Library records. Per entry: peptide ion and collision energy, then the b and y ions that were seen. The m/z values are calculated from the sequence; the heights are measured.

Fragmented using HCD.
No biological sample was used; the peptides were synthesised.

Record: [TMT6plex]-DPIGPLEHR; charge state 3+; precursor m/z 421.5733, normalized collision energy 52
175.119 30 y(1)
312.178 19 y(2)
345.197 100 b(1)
441.220 4 y(3)
442.250 21 b(2)
554.305 4 y(4)
555.334 3 b(3)
612.355 2 b(4)

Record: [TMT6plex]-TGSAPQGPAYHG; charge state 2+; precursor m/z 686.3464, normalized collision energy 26
213.098 73 y(2)
331.218 5 b(1)
376.162 18 y(3)
388.239 1 b(2)
447.199 2 y(4)
475.271 5 b(3)
544.251 14 y(5)
546.308 35 b(4)
601.273 23 y(6)
643.361 2 b(5)
648.830 100 b(11)^2
771.420 40 b(6)
826.384 19 y(8)
828.441 39 b(7)
897.421 2 y(9)
925.494 3 b(8)
996.531 55 b(9)
1041.475 5 y(11)
1159.594 97 b(10)

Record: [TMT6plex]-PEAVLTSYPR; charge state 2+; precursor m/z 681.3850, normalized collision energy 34
175.119 67 y(1)
272.172 61 y(2)
435.235 17 y(3)
456.266 74 b(2)
522.267 15 y(4)
527.303 52 b(3)
623.315 24 y(5)
626.371 100 b(4)
736.399 33 y(6)
739.455 56 b(5)
835.467 24 y(7)
840.503 35 b(6)
906.504 56 y(8)
927.535 37 b(7)
1035.547 19 y(9)
1090.598 17 b(8)
1187.651 33 b(9)